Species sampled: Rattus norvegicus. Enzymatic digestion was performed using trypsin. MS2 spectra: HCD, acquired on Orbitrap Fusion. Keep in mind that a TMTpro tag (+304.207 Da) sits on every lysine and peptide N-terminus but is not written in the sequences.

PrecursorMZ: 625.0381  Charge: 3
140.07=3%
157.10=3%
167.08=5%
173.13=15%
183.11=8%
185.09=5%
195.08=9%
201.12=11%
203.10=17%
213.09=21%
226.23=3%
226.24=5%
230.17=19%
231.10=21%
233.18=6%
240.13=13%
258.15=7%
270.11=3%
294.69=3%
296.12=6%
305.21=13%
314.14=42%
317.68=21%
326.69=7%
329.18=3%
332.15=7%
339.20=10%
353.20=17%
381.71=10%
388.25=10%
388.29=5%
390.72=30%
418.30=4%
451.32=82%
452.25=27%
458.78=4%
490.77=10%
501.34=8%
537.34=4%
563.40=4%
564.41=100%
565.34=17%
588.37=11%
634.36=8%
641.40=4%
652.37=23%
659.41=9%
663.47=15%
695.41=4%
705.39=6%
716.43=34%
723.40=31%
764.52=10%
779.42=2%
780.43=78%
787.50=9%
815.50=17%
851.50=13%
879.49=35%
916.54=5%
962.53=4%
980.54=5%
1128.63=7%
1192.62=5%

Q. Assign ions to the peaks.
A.
mz,ion
451.32,y1+ +K
564.41,y2+ +L
663.47,y3+ +V
764.52,y4+ +T
452.25,b1+ +M[+15.9949]
565.34,b2+ +L
652.37,b3+ +S
723.40,b4+ +A
780.43,b5+ +G
879.49,b6+ +V
980.54,b7+ +T
501.34,b2-CH4SO+
588.37,b3-CH4SO+
634.36,b3-H2O+
659.41,b4-CH4SO+
705.39,b4-H2O+
716.43,b5-CH4SO+
815.50,b6-CH4SO+
916.54,b7-CH4SO+
962.53,b7-H2O+
1192.62,b9-H2O+
537.34,a2+
695.41,a4+
851.50,a6+
157.10,int. GV
173.13,int. LS-CO
183.11,int. LS-H2O
201.12,int. LS
203.10,int. TE-CO
213.09,int. TE-H2O
231.10,int. TE
240.13,int. GVT-H2O
258.15,int. GVT
314.14,int. TET-H2O
329.18,int. LSAG
332.15,int. TET
305.21,cleaved tag

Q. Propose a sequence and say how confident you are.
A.
  M[+15.9949]LSAGVTETVLK, probability 99%

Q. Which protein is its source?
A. Rap1 GTPase-GDP dissociation stimulator 1 (Rap1gds1, A0A0G2K1D2), residues 398 to 409.

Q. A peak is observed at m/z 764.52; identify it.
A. Ion y4+ is the peak at m/z 764.52: the last 4 residues (TVLK), charge 1+.

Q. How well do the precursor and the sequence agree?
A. The calculated m/z comes out at 625.0369, for an error of +2.0 ppm.